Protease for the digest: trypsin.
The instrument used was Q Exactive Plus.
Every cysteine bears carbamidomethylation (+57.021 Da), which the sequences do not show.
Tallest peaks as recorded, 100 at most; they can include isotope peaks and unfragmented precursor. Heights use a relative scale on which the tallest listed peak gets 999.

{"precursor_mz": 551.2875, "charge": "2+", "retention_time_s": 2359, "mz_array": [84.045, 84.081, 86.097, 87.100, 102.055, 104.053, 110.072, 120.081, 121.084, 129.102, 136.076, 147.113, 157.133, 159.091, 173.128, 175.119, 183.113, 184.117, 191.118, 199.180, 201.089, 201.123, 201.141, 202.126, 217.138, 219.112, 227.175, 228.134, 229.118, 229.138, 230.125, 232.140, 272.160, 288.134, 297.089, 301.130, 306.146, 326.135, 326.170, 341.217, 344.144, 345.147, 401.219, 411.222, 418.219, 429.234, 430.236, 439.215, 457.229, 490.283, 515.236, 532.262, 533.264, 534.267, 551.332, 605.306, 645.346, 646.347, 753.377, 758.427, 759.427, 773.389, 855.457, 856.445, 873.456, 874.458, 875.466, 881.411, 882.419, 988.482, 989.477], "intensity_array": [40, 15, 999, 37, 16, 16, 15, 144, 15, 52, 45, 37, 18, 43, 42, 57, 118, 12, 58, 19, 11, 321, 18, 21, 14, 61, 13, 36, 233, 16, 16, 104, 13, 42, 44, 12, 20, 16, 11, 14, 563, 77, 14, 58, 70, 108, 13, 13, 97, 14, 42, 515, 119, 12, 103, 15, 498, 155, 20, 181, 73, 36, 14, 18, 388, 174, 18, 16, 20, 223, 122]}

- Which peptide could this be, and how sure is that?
  LDDLINWGR
Certainty: firm
Runners-up: n/a

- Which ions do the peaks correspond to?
  86.097 [Imm-L/I]; 344.144 [b3]; 532.262 [y4]; 645.346 [y5]; 873.456 [y7]; 201.123 [a2]; 229.118 [b2]; 988.482 [y8]; 758.427 [y6]; 874.458 [y7 iso1]; 646.347 [y5 iso1]; 989.477 [y8 iso1]; 533.264 [y4 iso1]; 429.234 [a4]; 232.140 [y2]; 457.229 [b4]; 345.147 [b3 iso1]; 759.427 [y6 iso1]; 418.219 [y3]; 175.119 [y1]; 159.091 [Imm-W]; 515.236 [y4-NH3]; 87.100 [Imm-L/I iso1]; 228.134 [internal IN]; 202.126 [a2 iso1]; 199.180 [internal LI-CO]; 875.466 [y7 iso2]; 326.135 [b3-H2O]; 341.217 [internal LIN]; 439.215 [b4-H2O]; 430.236 [a4 iso1]; 227.175 [internal LI]; 301.130 [internal NW]; 534.267 [y4 iso2]

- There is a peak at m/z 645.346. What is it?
  m/z 645.346 is due to y5, that is, the last 5 residues (INWGR), charge 1+.

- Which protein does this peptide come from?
  Probable NADH dehydrogenase [ubiquinone] iron-sulfur protein 7, mitochondrial (NEZAVI_LOCUS3668, A0A9P0H3M3), residues 62 to 70.